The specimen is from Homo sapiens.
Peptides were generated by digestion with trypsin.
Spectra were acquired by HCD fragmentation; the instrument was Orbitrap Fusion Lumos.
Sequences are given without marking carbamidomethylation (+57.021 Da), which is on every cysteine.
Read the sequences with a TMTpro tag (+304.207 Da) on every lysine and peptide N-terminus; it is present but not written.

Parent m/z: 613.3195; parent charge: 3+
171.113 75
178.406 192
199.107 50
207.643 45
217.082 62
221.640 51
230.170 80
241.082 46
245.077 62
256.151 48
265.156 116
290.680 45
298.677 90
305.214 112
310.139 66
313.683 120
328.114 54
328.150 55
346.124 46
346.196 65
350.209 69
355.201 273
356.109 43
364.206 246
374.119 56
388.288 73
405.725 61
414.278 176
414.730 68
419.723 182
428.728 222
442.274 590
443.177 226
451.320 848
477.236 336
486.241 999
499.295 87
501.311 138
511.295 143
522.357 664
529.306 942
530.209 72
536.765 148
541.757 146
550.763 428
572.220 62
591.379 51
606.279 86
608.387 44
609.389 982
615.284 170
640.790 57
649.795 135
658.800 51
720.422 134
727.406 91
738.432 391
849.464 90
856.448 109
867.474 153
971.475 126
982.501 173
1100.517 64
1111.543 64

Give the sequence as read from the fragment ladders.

Precursor record: m/z 613.3195 | charge 3+ | neutral mass 1836.937 Da.

Stepping through the y ions from the C-terminus, beginning from water plus a proton (19.018):
y1 451.320: +432.302 = K(+304.21)
y2 522.357: +71.037 = A
y3 609.389: +87.032 = S
y4 738.432: +129.043 = E
y5 867.474: +129.042 = E
y6 982.501: +115.027 = D
y7 1111.543: +129.042 = E
From the final y ion to the whole peptide (MH+): 726.40 = unidentified residues

b series, N-terminal residue first, counted from a proton (1.007):
b1 442.274: +441.267 = H with the terminal +304.21
b2 529.306: +87.032 = S
b4 727.406: +198.100 = possibly P + T (order not shown)
b5 856.448: +129.042 = E
b6 971.475: +115.027 = D
b7 1100.517: +129.042 = E

Reading, N- to C-terminus: HS[198.100]EDEESAK (unresolved stretches are given as masses).

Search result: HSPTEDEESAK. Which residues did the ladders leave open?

PT weighs 198.100, for the gap of 198.100.
The peptide's calculated mass is 1836.935 Da.

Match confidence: 99%
Fragment ions:
171.113	int PT-28
199.107	int PT
217.082	int ES
221.640	b1(2+)
245.077	int ED
256.151	b2-18(2+)
265.156	b2(2+)
305.214	whole tag
310.139	int PTE-18
313.683	b3(2+)
328.114	int TED-18
328.150	int PTE
346.124	int TED
355.201	b4-18(2+)
356.109	int EDE-18
364.206	b4(2+)
374.119	int EDE
414.278	a1
419.723	b5-18(2+)
428.728	b5(2+)
442.274	b1
443.177	int PTED
451.320	y1
477.236	b6-18(2+)
486.241	b6(2+)
501.311	a2
511.295	b2-18
522.357	y2
529.306	b2
541.757	b7-18(2+)
550.763	b7(2+)
572.220	int PTEDE
591.379	y3-18
606.279	b8-18(2+)
609.389	y3
615.284	b8(2+)
649.795	b9-18(2+)
658.800	b9(2+)
720.422	y4-18
727.406	b4
738.432	y4
849.464	y5-18
856.448	b5
867.474	y5
971.475	b6
982.501	y6
1100.517	b7
1111.543	y7